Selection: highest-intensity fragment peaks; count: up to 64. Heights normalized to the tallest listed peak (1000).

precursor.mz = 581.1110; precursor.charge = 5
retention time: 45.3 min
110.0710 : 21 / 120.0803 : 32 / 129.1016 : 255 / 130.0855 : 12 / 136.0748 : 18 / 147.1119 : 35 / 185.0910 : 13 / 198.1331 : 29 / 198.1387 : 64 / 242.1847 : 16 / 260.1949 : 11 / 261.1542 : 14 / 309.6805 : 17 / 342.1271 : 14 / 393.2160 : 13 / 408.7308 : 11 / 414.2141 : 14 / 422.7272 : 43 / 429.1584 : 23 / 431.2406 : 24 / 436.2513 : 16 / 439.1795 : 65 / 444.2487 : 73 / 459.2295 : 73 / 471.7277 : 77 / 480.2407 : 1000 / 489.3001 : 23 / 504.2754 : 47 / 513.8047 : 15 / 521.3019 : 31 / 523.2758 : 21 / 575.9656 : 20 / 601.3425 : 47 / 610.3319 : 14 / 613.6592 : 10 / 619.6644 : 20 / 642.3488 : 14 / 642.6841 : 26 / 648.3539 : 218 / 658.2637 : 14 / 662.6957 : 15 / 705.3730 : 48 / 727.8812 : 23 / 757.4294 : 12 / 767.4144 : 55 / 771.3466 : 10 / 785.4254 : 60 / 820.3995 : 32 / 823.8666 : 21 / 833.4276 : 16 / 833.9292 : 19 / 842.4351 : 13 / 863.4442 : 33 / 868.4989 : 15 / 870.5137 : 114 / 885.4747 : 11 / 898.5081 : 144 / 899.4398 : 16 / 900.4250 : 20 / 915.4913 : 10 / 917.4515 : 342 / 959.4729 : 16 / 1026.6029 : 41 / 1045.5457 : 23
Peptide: RRAHPPEDPRLSFPSIKPDTDQTLK, probable, 90%
Modifications: none; Mass error: -2.4 ppm; Protein: Zinc finger protein ubi-d4 (DPF2, Q92785); Location: 83-107; Species: Homo sapiens; Measured neutral mass: 2900.519 Da; Stretches of unproven order: R1-H4, P6-E7, P9-I16, T20-D21, Q22-T23
Interpreted peaks:
Imm-H: 110.0710
Imm-F: 120.0803
y1-H2O: 129.1016
y1-NH3: 130.0855
y1: 147.1119
PS internal: 185.0910
y2-H2O: 242.1847
y2: 260.1949
b4 2+: 261.1542
b5 2+: 309.6805
PED internal: 342.1271
b7-NH3 2+: 414.2141
b7 2+: 422.7272
PDTD internal: 429.1584
PPED internal: 439.1795
y8 2+: 459.2295
b8-NH3 2+: 471.7277
b8 2+: 480.2407
y4: 489.3001
b4-NH3: 504.2754
b4: 521.3019
y9 2+: 523.2758
PRLSF internal: 601.3425
b16 3+: 619.6644
y17 3+: 648.3539
PDTDQT internal: 658.2637
y6: 705.3730
y7: 820.3995
b15-H2O 2+: 863.4442
y8-H2O: 899.4398
y8-NH3: 900.4250
y8: 917.4515
b8: 959.4729
y9: 1045.5457

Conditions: Species: Homo sapiens. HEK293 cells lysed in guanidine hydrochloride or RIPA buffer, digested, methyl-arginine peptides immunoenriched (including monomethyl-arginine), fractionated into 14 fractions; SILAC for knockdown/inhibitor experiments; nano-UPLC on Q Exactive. Proteolysis was carried out with trypsin. Fragmentation by HCD.